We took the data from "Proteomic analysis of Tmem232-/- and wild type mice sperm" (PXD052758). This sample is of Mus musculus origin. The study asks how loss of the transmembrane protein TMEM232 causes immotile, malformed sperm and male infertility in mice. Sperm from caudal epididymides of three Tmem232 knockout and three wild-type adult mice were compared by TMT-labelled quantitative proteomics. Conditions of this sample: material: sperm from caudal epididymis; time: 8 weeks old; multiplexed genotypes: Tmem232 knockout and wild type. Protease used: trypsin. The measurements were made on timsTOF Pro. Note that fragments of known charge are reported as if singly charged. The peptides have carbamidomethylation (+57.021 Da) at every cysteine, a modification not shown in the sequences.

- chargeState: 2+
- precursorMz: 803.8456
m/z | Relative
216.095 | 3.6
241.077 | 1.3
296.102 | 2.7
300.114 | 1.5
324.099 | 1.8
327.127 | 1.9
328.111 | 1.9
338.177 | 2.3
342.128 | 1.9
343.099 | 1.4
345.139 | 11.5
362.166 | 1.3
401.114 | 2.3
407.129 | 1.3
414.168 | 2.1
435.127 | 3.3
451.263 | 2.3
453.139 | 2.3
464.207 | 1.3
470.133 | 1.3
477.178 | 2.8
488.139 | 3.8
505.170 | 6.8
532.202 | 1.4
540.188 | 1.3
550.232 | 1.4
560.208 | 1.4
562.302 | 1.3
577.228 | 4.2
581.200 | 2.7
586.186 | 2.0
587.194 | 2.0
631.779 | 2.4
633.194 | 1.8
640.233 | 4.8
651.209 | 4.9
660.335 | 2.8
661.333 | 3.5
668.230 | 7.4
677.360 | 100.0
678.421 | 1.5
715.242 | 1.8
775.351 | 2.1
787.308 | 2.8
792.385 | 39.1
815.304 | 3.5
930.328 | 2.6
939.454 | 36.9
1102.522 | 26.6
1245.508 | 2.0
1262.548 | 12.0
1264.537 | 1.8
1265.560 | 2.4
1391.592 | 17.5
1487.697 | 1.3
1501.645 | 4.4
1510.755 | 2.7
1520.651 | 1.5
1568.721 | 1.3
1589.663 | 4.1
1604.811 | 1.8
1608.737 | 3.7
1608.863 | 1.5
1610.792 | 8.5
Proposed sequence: SQECYFDPELYR (almost certain)
Modified residues: only the fixed ones; Monoisotopic mass: 1605.6770 Da; Cleavages seen: 8 of 11; Protein: Laminin subunit gamma-1 (Lamc1, P02468); Residues: 346-357; Protein's organism: Mus musculus; Neutral mass: 1605.677 Da; Stretches of unproven order: S1-Q2, P8-E9, Y11-R12
Matched peaks:
338.18 → y2+
451.26 → y3+
677.36 → y5+
792.39 → y6+
939.45 → y7+
1102.52 → y8+
1262.55 → y9+
631.78 → y9++
1391.59 → y10+
216.10 → b2+
345.14 → b3+
505.17 → b4+
668.23 → b5+
815.30 → b6+
930.33 → b7+
562.30 → y4-H2O+
660.34 → y5-NH3+
775.35 → y6-NH3+
1245.51 → y9-NH3+
1501.65 → y11-H2O+
327.13 → b3-H2O+
328.11 → b3-NH3+
488.14 → b4-NH3+
651.21 → b5-NH3+
477.18 → a4+
640.23 → a5+
787.31 → a6+
324.10 → internal-CY
342.13 → internal-DPE
453.14 → internal-ECY
581.20 → internal-QECY